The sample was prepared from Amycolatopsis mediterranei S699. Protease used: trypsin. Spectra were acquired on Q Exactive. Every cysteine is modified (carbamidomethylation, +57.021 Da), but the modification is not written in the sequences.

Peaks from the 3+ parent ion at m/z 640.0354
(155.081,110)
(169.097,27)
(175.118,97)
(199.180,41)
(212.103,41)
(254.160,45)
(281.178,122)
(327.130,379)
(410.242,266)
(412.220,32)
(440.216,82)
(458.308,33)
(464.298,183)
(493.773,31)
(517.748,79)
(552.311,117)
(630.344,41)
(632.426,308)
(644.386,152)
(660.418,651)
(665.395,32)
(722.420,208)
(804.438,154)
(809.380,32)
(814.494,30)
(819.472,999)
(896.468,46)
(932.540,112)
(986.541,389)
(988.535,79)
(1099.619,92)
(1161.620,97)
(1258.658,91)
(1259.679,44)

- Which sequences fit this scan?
  PRPLPVPGGDLPGLYTLR
Assignment confidence: high
Lower-ranked matches: none

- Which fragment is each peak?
  155.081  internal PG
175.118  y1
212.103  internal PGG
254.160  b2
281.178  b5 2+
327.130  internal PGGD
410.242  y7 2+
440.216  internal PGGDL
464.298  b4
493.773  b10 2+
552.311  y4
632.426  a6
660.418  b6
665.395  y5
722.420  y6
814.494  b8
819.472  y7
932.540  y8
986.541  b10
1099.619  b11
1161.620  y11
1258.658  y12

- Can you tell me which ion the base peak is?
  At m/z 819.472 the ion is y7, which denotes the last 7 residues (PGLYTLR), charge 1+.

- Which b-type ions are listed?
  b2, b4, b5, b6, b8, b10 and b11.

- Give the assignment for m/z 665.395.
  The ion observed at m/z 665.395 is y5. It represents the last 5 residues (LYTLR), charge 1+.